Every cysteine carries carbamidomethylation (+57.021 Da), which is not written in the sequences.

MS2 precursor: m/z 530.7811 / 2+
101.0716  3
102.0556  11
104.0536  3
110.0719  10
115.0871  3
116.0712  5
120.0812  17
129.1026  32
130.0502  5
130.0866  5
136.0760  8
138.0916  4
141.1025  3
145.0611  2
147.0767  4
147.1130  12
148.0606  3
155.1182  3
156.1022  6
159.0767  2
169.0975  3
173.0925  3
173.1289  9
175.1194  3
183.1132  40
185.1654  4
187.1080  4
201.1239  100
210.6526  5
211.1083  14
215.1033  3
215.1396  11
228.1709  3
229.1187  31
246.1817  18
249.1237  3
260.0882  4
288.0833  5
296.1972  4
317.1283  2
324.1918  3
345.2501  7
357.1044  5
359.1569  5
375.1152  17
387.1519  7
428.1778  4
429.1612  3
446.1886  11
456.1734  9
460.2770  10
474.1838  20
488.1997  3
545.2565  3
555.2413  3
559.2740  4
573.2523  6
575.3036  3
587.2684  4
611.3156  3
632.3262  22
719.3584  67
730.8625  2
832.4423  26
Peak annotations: y1 147.1130 | y2 246.1817 | y3 345.2501 | y4 460.2770 | y5 575.3036 | y6 632.3262 | y7 719.3584 | y8 832.4423 | b2 229.1187 | y1-H2O 129.1026 | y1-NH3 130.0866 | y2-H2O 228.1709 | b2-H2O 211.1083 | b3-H2O 324.1918 | a1 102.0556 | a2 201.1239 | internal SG 145.0611 | internal DV-CO 187.1080 | internal DV 215.1033 | internal SGD 260.0882 | internal GDD 288.0833 | internal SGDD 375.1152 | internal GDDV 387.1519
Best hit: EVISGDDVVK (prob. 0.99)
Molecular formula: C45H77N11O18
Monoisotopic mass: 1059.5448 Da
Precursor mass error: +2.7 ppm
Share of listed intensity explained: 62%
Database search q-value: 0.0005
Measured neutral mass: 1059.548 Da

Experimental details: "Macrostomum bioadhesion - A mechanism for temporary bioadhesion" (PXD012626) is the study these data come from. The specimen is from Macrostomum lignano. The protease here was Lys-N. These are HCD spectra acquired on Q Exactive.